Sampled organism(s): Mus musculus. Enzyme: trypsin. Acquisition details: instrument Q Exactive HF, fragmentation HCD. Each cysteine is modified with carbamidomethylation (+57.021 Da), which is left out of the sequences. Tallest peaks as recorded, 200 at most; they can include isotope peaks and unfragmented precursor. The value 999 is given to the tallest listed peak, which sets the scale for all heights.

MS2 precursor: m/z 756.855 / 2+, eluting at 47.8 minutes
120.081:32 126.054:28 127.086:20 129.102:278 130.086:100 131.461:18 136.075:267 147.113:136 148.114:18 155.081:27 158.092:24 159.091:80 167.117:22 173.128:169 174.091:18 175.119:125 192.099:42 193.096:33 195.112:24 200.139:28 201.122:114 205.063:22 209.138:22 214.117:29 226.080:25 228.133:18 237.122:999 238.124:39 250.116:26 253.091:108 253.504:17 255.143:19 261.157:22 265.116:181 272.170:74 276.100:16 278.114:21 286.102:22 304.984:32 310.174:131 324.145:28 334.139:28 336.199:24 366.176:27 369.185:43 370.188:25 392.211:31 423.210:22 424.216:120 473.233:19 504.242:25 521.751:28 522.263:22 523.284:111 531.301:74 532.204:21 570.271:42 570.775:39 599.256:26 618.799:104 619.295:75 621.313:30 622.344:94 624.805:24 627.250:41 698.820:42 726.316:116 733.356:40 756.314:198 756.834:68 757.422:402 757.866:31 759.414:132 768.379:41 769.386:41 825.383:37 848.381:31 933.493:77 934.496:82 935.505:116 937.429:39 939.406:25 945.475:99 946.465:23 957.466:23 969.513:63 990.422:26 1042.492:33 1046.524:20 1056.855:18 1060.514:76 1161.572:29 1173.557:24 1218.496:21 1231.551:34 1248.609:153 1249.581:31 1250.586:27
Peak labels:
| m/z | ion |
|---|---|
| 147.113 | y1 +K |
| 310.174 | y2 +Y |
| 424.216 | y3 +N |
| 523.284 | y4 +V |
| 622.344 | y5 +V |
| 759.414 | y6 +H |
| 945.475 | y7 +W |
| 1060.514 | y8 +D |
| 1161.572 | y9 +T |
| 1248.609 | y10 +S |
| 624.805 | y10 2+ |
| 265.116 | b2 +TY |
| 990.422 | b8 |
| 129.102 | y1-H2O |
| 130.086 | y1-NH3 |
| 1042.492 | y8-H2O |
| 521.751 | y8-H2O 2+ |
| 1231.551 | y10-NH3 |
| 334.139 | b3-H2O |
| 237.122 | a2 |
| 214.117 | internal-VN |
| 250.116 | internal-NY-CO |
| 278.114 | internal-NY |
| 324.145 | internal-WH |
| 336.199 | internal-HVV |
| 423.210 | internal-WHV |
| 136.075 | Y immonium |
| 159.091 | W immonium |
| 238.124 | a2 M+1 |
Peptide call: TYSTDWHVVNYK
Confidence: very strong
Modified residues: none; Chemical formula: C70H97N17O21; Calculated monoisotopic mass: 1511.7045 Da; Share of listed intensity explained: 49%; Protein: Dedicator of cytokinesis protein 11 (Dock11, A2AF47); Protein positions: 107-118; Organism: Mus musculus; Measured neutral mass: 1511.695 Da; Order not fixed by the main ion series: T1-Y2